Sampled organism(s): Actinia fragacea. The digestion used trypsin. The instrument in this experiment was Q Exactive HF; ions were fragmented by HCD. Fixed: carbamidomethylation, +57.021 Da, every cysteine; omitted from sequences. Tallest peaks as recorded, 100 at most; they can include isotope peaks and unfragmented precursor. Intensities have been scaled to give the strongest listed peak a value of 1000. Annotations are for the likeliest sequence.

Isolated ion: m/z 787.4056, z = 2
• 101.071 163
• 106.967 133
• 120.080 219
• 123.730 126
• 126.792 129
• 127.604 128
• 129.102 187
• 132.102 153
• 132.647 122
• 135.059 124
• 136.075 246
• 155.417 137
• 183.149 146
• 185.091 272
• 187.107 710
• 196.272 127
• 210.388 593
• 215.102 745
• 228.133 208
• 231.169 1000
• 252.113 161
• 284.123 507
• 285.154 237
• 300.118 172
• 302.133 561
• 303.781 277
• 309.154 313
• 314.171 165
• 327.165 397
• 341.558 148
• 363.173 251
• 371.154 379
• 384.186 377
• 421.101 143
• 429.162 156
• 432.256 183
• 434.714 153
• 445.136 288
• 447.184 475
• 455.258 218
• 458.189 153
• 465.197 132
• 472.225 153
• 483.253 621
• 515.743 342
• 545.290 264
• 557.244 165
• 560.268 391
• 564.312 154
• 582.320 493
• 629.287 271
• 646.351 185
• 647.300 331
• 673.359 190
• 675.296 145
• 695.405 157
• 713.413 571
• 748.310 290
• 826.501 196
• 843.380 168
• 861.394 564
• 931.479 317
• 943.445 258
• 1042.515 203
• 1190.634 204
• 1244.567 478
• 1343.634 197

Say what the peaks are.
132.10 y1, 231.17 y2, 713.41 y7, 826.50 y8, 215.10 b2, 302.13 b3, 748.31 b7, 861.39 b8, 1244.57 b12, 1343.63 b13, 695.41 y7-18, 284.12 b3-18, 843.38 b8-18, 187.11 a2, 285.15 internal QGV, 309.15 internal PTQ-18, 327.17 internal PTQ, 371.15 internal SPGE, 384.19 internal PTQG, 447.18 internal PGEY, 483.25 internal PTQGV, 560.27 internal PGEYL, 582.32 internal PTQGVV, 101.07 imm Q, 136.08 imm Y

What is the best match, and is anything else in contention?
DVSPGEYLPTQGVVL
How sure: confident
Competing matches: none close